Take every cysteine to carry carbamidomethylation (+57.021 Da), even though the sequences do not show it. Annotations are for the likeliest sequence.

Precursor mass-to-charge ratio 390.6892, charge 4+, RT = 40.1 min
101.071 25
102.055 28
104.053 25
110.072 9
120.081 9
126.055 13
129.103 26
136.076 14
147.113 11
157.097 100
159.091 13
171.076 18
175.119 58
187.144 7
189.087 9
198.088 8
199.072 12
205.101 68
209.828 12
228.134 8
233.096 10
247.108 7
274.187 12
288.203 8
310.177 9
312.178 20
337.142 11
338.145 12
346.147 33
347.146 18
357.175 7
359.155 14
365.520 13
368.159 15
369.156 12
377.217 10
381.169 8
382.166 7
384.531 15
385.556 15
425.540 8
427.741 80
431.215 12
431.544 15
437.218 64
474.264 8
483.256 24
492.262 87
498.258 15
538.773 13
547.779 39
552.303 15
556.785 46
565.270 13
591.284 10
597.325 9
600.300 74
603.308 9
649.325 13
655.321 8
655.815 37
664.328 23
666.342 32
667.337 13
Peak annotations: 175.12 = y(1) +R | 312.18 = y(2) +H | 498.26 = y(3) +W | 597.33 = y(4) +V | 377.22 = y(5)++ +R | 427.74 = y(6)++ +T | 492.26 = y(7)++ +E | 556.79 = y(8)++ +E | 600.30 = y(9)++ +S | 664.33 = y(10)++ +Q | 233.10 = b(2) +TM | 483.26 = y(7)-H2O++ | 547.78 = y(8)-H2O++ | 655.32 = y(10)-H2O++ | 655.82 = y(10)-NH3++ | 205.10 = a(2) | 101.07 = immonium Q | 102.06 = immonium E | 104.05 = immonium M | 110.07 = immonium H | 159.09 = immonium W
What it could be:
* TMQSEETRVWHR, high
Modifications: none
Elemental formula: C65H102N22O21S
Calculated mass: 1558.7311 Da
Precursor mass error: -2.2 ppm
Explained intensity: 51%
Bonds covered: 10 of 11
Source protein: Calcium/calmodulin-dependent protein kinase type II subunit delta (CAMK2D, Q13557)
Species: Homo sapiens
Order taken from the database: T1-M2

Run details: Species: Homo sapiens. Conditions of this sample: material: cultured breast cancer cells. Digested with trypsin. Fragmentation used: HCD.